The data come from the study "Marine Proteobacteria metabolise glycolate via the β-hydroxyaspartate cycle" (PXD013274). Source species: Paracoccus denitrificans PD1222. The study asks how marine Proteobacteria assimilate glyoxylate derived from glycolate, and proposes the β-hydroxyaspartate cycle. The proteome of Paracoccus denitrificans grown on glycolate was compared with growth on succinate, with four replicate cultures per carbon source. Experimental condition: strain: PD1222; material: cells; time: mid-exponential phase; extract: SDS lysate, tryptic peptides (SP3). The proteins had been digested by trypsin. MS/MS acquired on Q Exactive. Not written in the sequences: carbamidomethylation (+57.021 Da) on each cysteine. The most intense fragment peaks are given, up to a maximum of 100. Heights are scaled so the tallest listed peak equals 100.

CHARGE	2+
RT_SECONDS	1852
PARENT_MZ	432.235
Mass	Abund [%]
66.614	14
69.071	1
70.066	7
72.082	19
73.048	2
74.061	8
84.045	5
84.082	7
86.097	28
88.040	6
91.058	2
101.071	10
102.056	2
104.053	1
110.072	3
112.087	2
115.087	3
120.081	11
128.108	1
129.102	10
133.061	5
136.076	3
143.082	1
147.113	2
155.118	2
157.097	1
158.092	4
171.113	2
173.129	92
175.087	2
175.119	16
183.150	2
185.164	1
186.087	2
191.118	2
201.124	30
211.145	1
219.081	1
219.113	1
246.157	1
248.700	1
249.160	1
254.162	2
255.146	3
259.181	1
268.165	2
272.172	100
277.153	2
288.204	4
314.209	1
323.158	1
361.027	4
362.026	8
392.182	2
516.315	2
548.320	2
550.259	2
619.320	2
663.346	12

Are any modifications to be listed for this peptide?
No, there is none to report.

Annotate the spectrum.
Imm-P 70.066, Imm-V 72.082, a1 74.061, Imm-L/I 86.097, Imm-D 88.040, Imm-R-NH3 112.087, Imm-Y 136.076, y1-NH3 158.092, a2 173.129, y1 175.119, b2 201.124, int LY-CO 249.160, y2-H2O 254.162, y2-NH3 255.146, y2 272.172, int LY 277.153, b3 314.209, int LYD 392.182, y4 550.259, y5 663.346

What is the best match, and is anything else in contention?
TVLYDPR (strong, 95%)

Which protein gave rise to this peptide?
NADH:flavin oxidoreductase/NADH oxidase (Pden_0720, A1AZY8), residues 328 to 334.